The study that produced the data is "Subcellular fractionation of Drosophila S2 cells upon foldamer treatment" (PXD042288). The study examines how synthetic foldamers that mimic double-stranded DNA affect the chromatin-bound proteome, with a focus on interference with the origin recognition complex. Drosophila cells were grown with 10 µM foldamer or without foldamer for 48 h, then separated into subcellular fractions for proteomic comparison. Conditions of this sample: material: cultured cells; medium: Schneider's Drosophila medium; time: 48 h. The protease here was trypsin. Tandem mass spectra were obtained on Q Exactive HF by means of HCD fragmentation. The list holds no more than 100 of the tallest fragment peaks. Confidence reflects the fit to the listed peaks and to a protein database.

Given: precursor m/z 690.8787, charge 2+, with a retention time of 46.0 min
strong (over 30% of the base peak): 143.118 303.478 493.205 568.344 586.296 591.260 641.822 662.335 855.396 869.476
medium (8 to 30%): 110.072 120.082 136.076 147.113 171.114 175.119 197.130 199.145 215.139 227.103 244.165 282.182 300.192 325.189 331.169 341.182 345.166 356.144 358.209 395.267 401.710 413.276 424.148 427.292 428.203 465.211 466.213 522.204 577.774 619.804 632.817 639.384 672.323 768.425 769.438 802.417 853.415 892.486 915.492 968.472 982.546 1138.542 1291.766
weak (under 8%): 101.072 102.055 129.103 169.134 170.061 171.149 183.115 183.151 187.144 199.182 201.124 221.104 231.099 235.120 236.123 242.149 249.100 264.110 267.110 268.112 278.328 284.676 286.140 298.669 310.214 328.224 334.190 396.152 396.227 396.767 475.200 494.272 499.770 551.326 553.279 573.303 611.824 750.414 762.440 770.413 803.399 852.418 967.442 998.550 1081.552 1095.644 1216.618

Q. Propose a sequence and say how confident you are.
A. VVTLLPGDPAQDR [very high]

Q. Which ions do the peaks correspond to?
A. imm. Q = 101.07, a2 = 171.15, y1 = 175.12, b2 = 199.15, b3-H2O = 282.18, b3 = 300.19, b4-H2O = 395.27, b4 = 413.28, y8^2 = 428.20, y5 = 586.30, y8 = 855.40, y9 = 968.47

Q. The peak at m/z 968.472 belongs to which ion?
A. At m/z 968.472 the ion is y9, which denotes the last 9 residues (LPGDPAQDR), charge 1+.

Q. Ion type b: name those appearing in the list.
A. b2, b3 and b4.

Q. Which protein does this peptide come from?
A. glutathione-specific gamma-glutamylcyclotransferase (Dmel\CG2540, Q9VYK7), residues 122 to 134.

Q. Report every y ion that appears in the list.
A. y1, y5, y8 and y9.